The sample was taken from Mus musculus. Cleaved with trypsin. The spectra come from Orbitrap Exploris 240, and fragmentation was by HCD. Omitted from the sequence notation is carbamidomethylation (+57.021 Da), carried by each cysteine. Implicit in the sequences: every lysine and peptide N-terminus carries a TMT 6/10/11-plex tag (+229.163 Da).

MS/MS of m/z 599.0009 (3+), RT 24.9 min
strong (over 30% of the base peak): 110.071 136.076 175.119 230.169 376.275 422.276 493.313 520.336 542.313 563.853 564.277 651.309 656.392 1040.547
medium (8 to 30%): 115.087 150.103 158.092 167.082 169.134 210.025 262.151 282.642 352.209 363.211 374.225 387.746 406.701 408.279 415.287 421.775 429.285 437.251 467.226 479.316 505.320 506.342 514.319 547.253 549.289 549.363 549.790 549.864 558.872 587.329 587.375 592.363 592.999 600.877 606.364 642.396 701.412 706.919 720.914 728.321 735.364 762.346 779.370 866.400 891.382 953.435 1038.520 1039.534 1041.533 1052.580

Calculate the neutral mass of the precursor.
The calculation (m/z − 1.00728) × 3 returns 1793.981 Da.

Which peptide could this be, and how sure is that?
RGYPVYSHTEK [95%]

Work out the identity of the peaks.
imm(H): 110.071
whole tag: 230.169
y1: 376.275
imm(Y): 136.076
b3: 606.364
y2: 505.320
b4(2+): 352.209
b7: 1052.580
y4-18(2+): 363.211
prec-18(3+): 592.999